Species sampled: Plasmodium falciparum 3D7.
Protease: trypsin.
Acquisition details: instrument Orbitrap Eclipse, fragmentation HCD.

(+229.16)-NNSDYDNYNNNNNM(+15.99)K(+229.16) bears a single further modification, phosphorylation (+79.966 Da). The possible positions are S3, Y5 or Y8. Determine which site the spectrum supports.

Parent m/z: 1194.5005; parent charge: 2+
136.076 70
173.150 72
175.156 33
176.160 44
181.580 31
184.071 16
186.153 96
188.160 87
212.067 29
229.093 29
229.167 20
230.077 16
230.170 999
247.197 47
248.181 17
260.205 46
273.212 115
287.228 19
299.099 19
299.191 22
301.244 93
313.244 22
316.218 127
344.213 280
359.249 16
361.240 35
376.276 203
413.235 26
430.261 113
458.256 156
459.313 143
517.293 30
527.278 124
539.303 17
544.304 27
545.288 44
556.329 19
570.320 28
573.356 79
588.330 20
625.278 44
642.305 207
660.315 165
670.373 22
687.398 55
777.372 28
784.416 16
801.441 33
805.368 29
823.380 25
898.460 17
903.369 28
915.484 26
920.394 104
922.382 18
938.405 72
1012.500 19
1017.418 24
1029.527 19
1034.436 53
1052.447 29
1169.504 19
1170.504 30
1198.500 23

Modified at Y8: (+229.16)-NNSDYDNY(+79.97)NNNNNM(+15.99)K(+229.16). Take b5+ at 823.380, b6+ at 938.405 and b7+ at 1052.447: this evidence fits Y8 and not Y5. The assignment to Y8 agrees with b3+ at 545.288, b4+ at 660.315 and b6+ at 938.405, while the assignment to S3 does not.

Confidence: firm, 99%
Matched peaks:
376.276  y1+ +K(+229.16)
344.213  b1+ +(+229.16)-N
458.256  b2+ +N
545.288  b3+ +S
660.315  b4+ +D
823.380  b5+ +Y
938.405  b6+ +D
1052.447  b7+ +N
359.249  y1-NH3+
459.313  y2-CH4SO+
573.356  y3-CH4SO+
687.398  y4-CH4SO+
801.441  y5-CH4SO+
915.484  y6-CH4SO+
1029.527  y7-CH4SO+
527.278  b3-H2O+
642.305  b4-H2O+
805.368  b5-H2O+
920.394  b6-H2O+
1034.436  b7-H2O+
316.218  a1+
430.261  a2+
517.293  a3+
229.093  int. NN
230.077  int. DN
136.076  imm(Y)
230.170  intact tag